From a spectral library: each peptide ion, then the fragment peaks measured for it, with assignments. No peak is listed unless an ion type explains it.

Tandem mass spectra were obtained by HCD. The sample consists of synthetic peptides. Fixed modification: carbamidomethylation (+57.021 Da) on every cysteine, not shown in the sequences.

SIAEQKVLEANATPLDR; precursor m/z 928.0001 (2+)
1. 173.128 → 0.17 (a2)
2. 175.119 → 0.27 (y1)
3. 201.087 → 0.15 (int AE)
4. 201.123 → 0.19 (b2)
5. 257.161 → 0.11 (int QK)
6. 258.108 → 0.07 (int EQ)
7. 272.160 → 0.19 (b3)
8. 290.144 → 0.04 (y2)
9. 329.145 → 0.22 (int AEQ)
10. 373.210 → 0.04 (a4)
11. 383.191 → 0.04 (b4-H2O)
12. 401.203 → 0.19 (b4)
13. 457.239 → 0.05 (int AEQK)
14. 483.255 → 0.09 (y4-NH3)
15. 500.282 → 0.53 (y4)
16. 511.249 → 0.06 (b5-H2O)
17. 529.263 → 0.16 (b5)
18. 601.330 → 0.17 (y5)
19. 640.335 → 0.03 (b6-NH3)
20. 657.358 → 0.12 (b6)
21. 663.871 → 0.15 (y12^2)
22. 672.367 → 0.11 (y6)
23. 718.894 → 0.05 (y13-H2O^2)
24. 719.392 → 0.11 (y13-NH3^2)
25. 727.901 → 0.11 (y13^2)
26. 738.416 → 0.12 (b7-H2O)
27. 756.424 → 0.50 (b7)
28. 783.422 → 0.05 (b15^2)
29. 786.410 → 0.25 (y7)
30. 792.423 → 0.08 (y14^2)
31. 819.433 → 0.04 (y15-NH3^2)
32. 827.941 → 0.23 (y15^2)
33. 857.448 → 0.51 (y8)
34. 869.508 → 0.17 (b8)
35. 918.993 → 0.16 (p-H2O^2)
36. 919.488 → 0.36 (p-NH3^2)
37. 968.486 → 0.04 (y9-H2O)
38. 986.490 → 0.59 (y9)
39. 998.551 → 0.11 (b9)
40. 1069.595 → 0.06 (b10)
41. 1099.574 → 1.00 (y10)
42. 1198.641 → 0.72 (y11)
43. 1254.658 → 0.04 (b12)
44. 1326.736 → 0.31 (y12)
45. 1338.691 → 0.03 (b13-NH3)
46. 1355.713 → 0.08 (b13)
47. 1437.768 → 0.03 (y13-NH3)
48. 1454.802 → 0.12 (y13)
49. 1654.871 → 0.04 (y15)
Match confidence: confident, 99%

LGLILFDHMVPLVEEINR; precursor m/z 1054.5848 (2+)
1. 175.119 → 0.13 (y1)
2. 211.144 → 0.19 (int PL)
3. 284.196 → 0.42 (b3)
4. 369.284 → 0.13 (a4)
5. 397.281 → 0.24 (b4)
6. 668.852 → 0.16 (y11^2)
7. 909.517 → 0.24 (b8)
8. 969.537 → 1.00 (y8)
9. 1040.559 → 0.19 (b9)
10. 1046.077 → 0.20 (p-NH3^2)
11. 1068.607 → 0.32 (y9)
12. 1139.618 → 0.31 (b10)
13. 1199.649 → 0.28 (y10)
14. 1336.706 → 0.34 (y11)
15. 1451.735 → 0.35 (y12)
16. 1598.806 → 0.24 (y13)
Match confidence: confident, 99%

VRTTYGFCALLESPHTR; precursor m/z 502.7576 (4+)
1. 120.081 → 1.00 (b2-NH3^2)
2. 133.043 → 0.27 (immonium C(cam))
3. 136.076 → 0.25 (immonium Y)
4. 157.134 → 0.22 (int AL-CO)
5. 175.119 → 0.10 (y1)
6. 185.128 → 0.19 (int AL)
7. 199.181 → 0.22 (int LL-CO)
8. 204.079 → 0.12 (int CA-CO)
9. 215.138 → 0.11 (int LE-CO)
10. 227.176 → 0.11 (int LL)
11. 232.074 → 0.19 (int CA)
12. 243.133 → 0.16 (int LE)
13. 276.166 → 0.09 (y2)
14. 299.159 → 0.12 (y5^2)
15. 345.158 → 0.34 (int CAL)
16. 354.675 → 0.07 (y6-H2O^2)
17. 363.682 → 0.09 (y6^2)
18. 395.200 → 0.16 (y10^3)
19. 420.222 → 0.41 (y7^2)
20. 476.764 → 0.30 (y8^2)
21. 510.279 → 0.38 (y4)
22. 512.282 → 0.30 (y9^2)
23. 592.297 → 0.21 (y10^2)
24. 597.310 → 0.60 (y5)
25. 621.336 → 0.17 (b5)
26. 678.356 → 0.86 (b6)
27. 726.351 → 0.69 (y6)
28. 797.430 → 0.15 (a7)
29. 825.426 → 0.53 (b7)
30. 839.435 → 0.43 (y7)
31. 952.523 → 0.11 (y8)
32. 1056.488 → 0.08 (b9)
Match confidence: confident, 99%

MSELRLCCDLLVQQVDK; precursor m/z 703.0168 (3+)
1. 104.053 → 0.21 (immonium M)
2. 129.102 → 1.00 (y1-H2O)
3. 130.086 → 0.29 (y1-NH3)
4. 133.043 → 0.15 (immonium C(cam))
5. 147.113 → 0.59 (y1)
6. 191.085 → 0.34 (a2)
7. 199.180 → 0.23 (int LL-CO)
8. 219.079 → 0.23 (b2)
9. 227.175 → 0.21 (int LL)
10. 228.134 → 0.30 (int VQ)
11. 257.124 → 0.20 (int QQ)
12. 262.140 → 0.51 (y2)
13. 330.113 → 0.15 (b3-H2O)
14. 361.210 → 0.18 (y3)
15. 472.242 → 0.21 (y4-NH3)
16. 486.269 → 0.29 (int SELR)
17. 489.267 → 0.33 (y4)
18. 583.242 → 0.25 (b9^2)
19. 599.319 → 0.26 (y5-H2O)
20. 600.296 → 0.49 (y5-NH3)
21. 617.318 → 0.56 (b5)
22. 716.394 → 0.97 (y6)
23. 829.473 → 0.51 (y7)
24. 890.437 → 0.30 (b7)
25. 942.566 → 0.15 (y8)
26. 988.504 → 0.36 (y16^2)
27. 1165.478 → 0.97 (b9)
28. 1278.588 → 0.22 (b10)
Match confidence: confident, 99%